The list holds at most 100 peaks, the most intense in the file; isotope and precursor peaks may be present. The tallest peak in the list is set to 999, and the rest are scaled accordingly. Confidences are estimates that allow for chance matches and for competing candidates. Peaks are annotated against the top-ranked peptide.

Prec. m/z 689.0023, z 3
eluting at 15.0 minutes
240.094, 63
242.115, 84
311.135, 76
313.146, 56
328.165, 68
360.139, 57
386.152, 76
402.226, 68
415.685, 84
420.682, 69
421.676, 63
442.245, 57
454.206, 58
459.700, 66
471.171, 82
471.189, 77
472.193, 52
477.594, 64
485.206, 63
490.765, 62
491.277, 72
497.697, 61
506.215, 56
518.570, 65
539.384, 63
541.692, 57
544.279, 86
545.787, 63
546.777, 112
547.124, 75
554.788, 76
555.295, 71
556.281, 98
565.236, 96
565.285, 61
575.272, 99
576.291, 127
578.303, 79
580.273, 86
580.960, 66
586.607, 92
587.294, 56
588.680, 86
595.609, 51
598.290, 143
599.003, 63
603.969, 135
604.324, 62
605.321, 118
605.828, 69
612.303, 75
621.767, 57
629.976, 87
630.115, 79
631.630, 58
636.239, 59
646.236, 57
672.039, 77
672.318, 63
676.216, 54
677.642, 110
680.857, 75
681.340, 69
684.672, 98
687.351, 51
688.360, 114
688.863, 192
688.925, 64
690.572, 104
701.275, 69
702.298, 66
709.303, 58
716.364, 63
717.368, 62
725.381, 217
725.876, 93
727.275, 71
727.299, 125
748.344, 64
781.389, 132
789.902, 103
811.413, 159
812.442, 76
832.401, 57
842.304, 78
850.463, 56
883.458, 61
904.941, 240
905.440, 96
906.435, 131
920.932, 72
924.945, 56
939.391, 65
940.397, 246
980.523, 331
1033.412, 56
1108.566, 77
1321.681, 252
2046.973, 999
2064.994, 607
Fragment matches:
y6 576.291
y8 812.442
y9 883.458
y10 980.523
y10++ 490.765
y11 1108.566
y11++ 554.788
y12++ 604.324
y13 1321.681
y14++ 725.381
y17++ 904.941
b3 328.165
y11-H2O++ 545.787
y14-H2O++ 716.364
b2-NH3 240.094
b3-NH3 311.135
b4-NH3 471.171
b6-NH3 727.275
b8-H2O 939.391
b8-NH3 940.397
p 2064.994
y14++ iso1 725.876
y17++ iso1 905.440
Likeliest peptide: QQAC[Carbamidomethyl]QQNVQPAHVAESAAK
Estimated confidence: 99%
Also possible: none in contention
Mods: carbamidomethylation on C4
Precursor error: +2.1 ppm
Intensity explained: 31%
Backbone bonds with an ion: 10 of 18
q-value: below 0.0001
Protein match: Phosphatase, Ppx/GppA family (BruAb2_0544, Q578H3)
Protein positions: 111-129
Taxon: Brucella abortus

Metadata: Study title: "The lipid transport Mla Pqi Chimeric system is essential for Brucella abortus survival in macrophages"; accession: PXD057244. Biological source: Brucella abortus. Conditions of this sample: material: cell lysate; extract: Strep-tag affinity pull-down of MpcA (MagStrep XT beads). Proteins were cut into peptides with trypsin. Run on timsTOF Pro.